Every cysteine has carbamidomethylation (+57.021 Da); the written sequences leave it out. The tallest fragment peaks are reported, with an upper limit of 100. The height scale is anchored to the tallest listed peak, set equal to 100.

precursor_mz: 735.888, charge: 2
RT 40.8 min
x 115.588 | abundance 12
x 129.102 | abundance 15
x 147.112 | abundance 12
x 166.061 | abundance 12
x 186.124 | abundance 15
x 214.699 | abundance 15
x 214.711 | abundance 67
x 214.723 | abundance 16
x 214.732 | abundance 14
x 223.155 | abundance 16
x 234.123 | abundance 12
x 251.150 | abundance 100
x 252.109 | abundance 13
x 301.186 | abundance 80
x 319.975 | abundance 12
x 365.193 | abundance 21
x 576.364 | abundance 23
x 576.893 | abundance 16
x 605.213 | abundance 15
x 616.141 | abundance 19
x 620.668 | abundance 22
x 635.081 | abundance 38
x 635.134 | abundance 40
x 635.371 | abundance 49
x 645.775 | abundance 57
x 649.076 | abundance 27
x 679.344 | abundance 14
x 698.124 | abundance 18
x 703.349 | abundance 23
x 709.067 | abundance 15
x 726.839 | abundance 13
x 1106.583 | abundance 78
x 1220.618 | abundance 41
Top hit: IHNPLEHSELPGK
Confidence: 90%
Mods: none; Chemical formula: C65H103N19O20; Calculated mass: 1469.7627 Da; Backbone bonds with an ion: 5 of 12; From protein: Leucine zipper protein 1 (Luzp1, Q8R4U7); Measured neutral mass: 1469.761 Da; Residues whose order the peaks leave open: P4-L10, P11-G12
Annotation: 129.102 -> y1-H2O, 147.112 -> y1, 186.124 -> y2-H2O, 223.155 -> a2, 251.150 -> b2, 301.186 -> y3, 365.193 -> b3, 679.344 -> y12^2, 1106.583 -> y10, 1220.618 -> y11

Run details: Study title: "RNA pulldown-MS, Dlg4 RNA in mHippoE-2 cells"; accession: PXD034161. Sample: Mus musculus. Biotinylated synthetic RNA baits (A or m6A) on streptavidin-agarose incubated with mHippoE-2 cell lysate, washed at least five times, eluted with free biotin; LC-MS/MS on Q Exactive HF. Enzyme: trypsin. Spectrometer: Q Exactive HF.